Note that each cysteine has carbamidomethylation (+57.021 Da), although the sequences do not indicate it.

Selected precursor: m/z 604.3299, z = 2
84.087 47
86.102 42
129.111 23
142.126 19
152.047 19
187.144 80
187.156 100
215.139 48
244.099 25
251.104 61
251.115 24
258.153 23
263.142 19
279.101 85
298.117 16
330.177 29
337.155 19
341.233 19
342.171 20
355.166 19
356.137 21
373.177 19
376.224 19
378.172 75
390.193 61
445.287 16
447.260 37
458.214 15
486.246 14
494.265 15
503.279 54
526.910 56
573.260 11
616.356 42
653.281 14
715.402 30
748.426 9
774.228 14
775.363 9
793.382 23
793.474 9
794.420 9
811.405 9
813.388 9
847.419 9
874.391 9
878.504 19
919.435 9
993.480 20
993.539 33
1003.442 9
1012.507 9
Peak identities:
ion	m/z
y3	390.193
y4	503.279
y5	616.356
y7	878.504
y8	993.539
b2	215.139
b3	330.177
y2-18	258.153
y3-17	373.177
y4-17	486.246
a2	187.144
int YVL	376.224
int DYV	378.172
Call: TLDYVLLNEK (99%)
Chemical formula: C55H90N12O18 | Calculated mass: 1206.6496 Da | Precursor mass error: -3.6 ppm | Explained intensity: 36% | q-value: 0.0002 | Protein: D-alanine--D-alanine ligase (ddl, A0A377ISF1) | Position in protein: 153-162 | Protein's organism: Helicobacter pylori

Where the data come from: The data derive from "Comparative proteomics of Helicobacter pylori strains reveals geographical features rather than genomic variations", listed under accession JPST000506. Sample conditions: organism: Helicobacter pylori. Enzymatic digestion was performed using trypsin.